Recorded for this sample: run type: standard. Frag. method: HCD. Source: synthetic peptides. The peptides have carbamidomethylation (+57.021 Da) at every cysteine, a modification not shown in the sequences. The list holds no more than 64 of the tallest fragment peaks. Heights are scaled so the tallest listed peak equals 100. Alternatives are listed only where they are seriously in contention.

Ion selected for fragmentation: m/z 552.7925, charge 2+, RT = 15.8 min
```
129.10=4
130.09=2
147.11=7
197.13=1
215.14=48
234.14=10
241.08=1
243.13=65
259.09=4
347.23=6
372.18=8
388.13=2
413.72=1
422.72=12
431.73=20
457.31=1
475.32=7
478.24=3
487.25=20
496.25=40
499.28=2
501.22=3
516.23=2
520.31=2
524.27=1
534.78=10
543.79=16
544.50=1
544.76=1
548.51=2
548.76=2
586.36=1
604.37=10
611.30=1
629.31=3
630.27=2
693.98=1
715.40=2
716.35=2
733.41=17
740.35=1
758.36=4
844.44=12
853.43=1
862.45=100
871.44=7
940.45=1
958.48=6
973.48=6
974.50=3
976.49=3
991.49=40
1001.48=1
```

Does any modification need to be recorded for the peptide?
No modification to report.

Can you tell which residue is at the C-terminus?
Lysine, i.e. K.

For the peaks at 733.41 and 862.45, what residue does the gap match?
With a residue mass of 129.04, glutamate (E) matches the gap of 129.04.

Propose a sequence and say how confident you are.
IEEEEKLSK, probability 99%

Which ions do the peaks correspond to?
129.10  y(1)-18
130.09  y(1)-17
147.11  y(1)
215.14  a(2)
234.14  y(2)
241.08  EE-18 internal
243.13  b(2)
259.09  EE internal
347.23  y(3)
372.18  b(3)
388.13  EEE internal
422.72  y(7)-18^2+
431.73  y(7)^2+
457.31  y(4)-18
475.32  y(4)
487.25  y(8)-18^2+
496.25  y(8)^2+
501.22  b(4)
516.23  EEEK internal
543.79  parent-18^2+
586.36  y(5)-18
604.37  y(5)
630.27  b(5)
715.40  y(6)-18
733.41  y(6)
740.35  b(6)-18
758.36  b(6)
844.44  y(7)-18
853.43  b(7)-18
862.45  y(7)
871.44  b(7)
940.45  b(8)-18
958.48  b(8)
973.48  y(8)-18
991.49  y(8)

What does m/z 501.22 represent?
The annotation at m/z 501.22 is b(4), which stands for the first 4 residues (IEEE), charge 1+.